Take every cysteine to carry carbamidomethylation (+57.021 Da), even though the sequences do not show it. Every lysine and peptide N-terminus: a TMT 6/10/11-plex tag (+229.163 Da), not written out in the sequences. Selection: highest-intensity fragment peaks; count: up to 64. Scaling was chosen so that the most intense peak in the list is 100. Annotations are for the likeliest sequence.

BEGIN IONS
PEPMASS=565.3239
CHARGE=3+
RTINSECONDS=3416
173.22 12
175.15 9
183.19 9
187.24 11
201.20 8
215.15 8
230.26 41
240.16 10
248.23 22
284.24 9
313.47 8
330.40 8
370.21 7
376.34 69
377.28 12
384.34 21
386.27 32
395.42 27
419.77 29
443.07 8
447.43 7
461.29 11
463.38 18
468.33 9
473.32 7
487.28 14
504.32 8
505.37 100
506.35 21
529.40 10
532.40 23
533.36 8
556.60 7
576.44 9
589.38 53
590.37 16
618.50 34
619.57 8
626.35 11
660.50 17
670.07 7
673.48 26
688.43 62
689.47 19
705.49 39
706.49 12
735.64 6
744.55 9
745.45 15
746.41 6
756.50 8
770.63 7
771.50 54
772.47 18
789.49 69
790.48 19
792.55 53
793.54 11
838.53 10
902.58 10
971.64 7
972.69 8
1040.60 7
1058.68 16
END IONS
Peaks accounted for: 376.34 y1+ | 505.37 y2+ | 618.50 y3+ | 705.49 y4+ | 792.55 y5+ | 461.29 b2+ | 532.40 b3+ | 589.38 b4+ | 688.43 b5+ | 789.49 b6+ | 395.42 b6++ | 902.58 b7+ | 771.50 b6-H2O+ | 386.27 b6-H2O++ | 971.64 b8-H2O+ | 504.32 a3+ | 377.28 y1+ iso1 | 506.35 y2+ iso1 | 533.36 b3+ iso1 | 590.37 b4+ iso1 | 619.57 y3+ iso1 | 689.47 b5+ iso1 | 706.49 y4+ iso1 | 772.47 b6-H2O+ iso1 | 790.48 b6+ iso1 | 793.54 y5+ iso1
Interpretation: CAAGVTISSIEK
Confidence: 99%
Lower-ranked matches: none found
Modified residues: only the fixed ones
Calculated mass: 1692.9486 Da
Protein: Pyrroline-5-carboxylate reductase 1, mitochondrial (PYCR1, P32322)
Residues: 95-106
Measured neutral mass: 1692.950 Da
Cleavage: one end was not made by the enzyme

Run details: Sample from Homo sapiens. Protein digestion was performed with trypsin. Precursors were fragmented using HCD; instrument: Orbitrap Fusion. Low-resolution MS/MS; allow 0.5 m/z on fragment masses.